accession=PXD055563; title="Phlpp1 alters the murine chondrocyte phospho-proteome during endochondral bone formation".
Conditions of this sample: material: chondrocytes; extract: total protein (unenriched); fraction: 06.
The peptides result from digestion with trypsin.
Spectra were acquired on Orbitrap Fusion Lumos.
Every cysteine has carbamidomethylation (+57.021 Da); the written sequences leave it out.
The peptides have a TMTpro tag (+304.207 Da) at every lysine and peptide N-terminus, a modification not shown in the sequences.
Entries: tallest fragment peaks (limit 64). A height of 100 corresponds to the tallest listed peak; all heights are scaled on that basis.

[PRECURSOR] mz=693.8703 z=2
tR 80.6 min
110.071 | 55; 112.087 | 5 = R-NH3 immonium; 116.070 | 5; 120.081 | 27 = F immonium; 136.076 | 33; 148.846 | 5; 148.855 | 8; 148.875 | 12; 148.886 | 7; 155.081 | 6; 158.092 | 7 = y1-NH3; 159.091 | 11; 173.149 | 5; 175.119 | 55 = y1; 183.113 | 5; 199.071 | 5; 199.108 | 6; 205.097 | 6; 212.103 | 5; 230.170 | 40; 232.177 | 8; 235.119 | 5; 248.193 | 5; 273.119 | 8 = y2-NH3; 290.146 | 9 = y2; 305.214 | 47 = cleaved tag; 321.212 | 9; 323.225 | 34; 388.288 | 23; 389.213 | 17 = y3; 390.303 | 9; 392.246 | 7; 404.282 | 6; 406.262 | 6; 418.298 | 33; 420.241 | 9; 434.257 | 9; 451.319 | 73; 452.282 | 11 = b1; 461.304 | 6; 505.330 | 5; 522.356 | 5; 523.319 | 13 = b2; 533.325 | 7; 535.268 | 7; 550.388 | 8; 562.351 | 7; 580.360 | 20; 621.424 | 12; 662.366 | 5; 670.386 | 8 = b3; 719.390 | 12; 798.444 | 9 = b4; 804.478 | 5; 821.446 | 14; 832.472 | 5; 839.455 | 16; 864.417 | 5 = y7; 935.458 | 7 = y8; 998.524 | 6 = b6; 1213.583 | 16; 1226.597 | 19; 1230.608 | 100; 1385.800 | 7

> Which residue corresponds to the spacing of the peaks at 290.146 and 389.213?
Delta = 99.067; match: valine (V) (residue mass 99.068).

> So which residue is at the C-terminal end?
R, that is, arginine.

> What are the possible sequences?
FAFQAEVN[+0.9840]R - firm

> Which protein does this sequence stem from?
Endoplasmin (Hsp90b1, P08113), residues 76 to 84.

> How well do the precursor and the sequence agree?
Taking 693.8705 as the calculated m/z, the error equals -0.3 ppm.

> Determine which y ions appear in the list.
y1, y2, y3, y7 and y8.

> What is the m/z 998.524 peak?
The ion observed at m/z 998.524 is b6. It represents the first 6 residues (FAFQAE), charge 1+.